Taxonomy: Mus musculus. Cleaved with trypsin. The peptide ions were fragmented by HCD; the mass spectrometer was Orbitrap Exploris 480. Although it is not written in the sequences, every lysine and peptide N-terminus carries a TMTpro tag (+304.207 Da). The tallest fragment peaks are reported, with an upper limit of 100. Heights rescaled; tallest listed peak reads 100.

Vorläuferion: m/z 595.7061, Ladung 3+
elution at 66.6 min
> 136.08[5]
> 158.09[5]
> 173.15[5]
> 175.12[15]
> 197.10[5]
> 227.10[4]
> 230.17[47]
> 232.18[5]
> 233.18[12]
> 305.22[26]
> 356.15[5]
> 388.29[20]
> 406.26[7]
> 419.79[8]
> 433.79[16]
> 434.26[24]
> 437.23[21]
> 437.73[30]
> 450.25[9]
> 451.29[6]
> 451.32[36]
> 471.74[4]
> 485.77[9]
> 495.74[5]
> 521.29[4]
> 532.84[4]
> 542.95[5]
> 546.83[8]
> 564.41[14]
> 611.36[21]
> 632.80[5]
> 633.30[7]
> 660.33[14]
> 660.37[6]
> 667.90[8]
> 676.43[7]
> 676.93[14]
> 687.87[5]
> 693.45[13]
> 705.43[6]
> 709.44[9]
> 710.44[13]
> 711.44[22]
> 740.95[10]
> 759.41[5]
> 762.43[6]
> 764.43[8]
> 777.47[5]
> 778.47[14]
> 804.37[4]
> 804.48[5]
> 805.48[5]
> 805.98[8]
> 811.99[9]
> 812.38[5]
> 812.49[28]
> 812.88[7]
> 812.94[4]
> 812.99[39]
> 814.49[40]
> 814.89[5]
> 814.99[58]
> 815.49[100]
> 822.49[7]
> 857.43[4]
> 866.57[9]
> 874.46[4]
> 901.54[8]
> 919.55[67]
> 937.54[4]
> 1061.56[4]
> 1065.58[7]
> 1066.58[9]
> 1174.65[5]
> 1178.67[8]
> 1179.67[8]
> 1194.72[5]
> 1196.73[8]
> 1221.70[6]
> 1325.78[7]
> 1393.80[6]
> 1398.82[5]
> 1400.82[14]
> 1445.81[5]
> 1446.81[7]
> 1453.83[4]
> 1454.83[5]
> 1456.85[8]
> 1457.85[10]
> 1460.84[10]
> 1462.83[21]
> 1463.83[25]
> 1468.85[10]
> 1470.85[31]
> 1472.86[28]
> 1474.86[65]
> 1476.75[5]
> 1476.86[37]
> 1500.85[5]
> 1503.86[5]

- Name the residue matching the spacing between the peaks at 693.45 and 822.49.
  The gap is 129.04, which matches glutamate (E), residue mass 129.04.

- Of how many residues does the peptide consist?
  It contains 7 residues.

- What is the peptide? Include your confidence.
  EKPEEIK (0.99)

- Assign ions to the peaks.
  whole tag 305.22
a1 406.26
b2++ 433.79
b1 434.26
y6+++ 451.29
y1 451.32
b4++ 546.83
y2 564.41
b5++ 611.36
b6++ 667.90
y6++ 676.43
y3 693.45
y4-H2O 804.48
y4 822.49
b2 866.57
y5-H2O 901.54
y5 919.55
b5 1221.70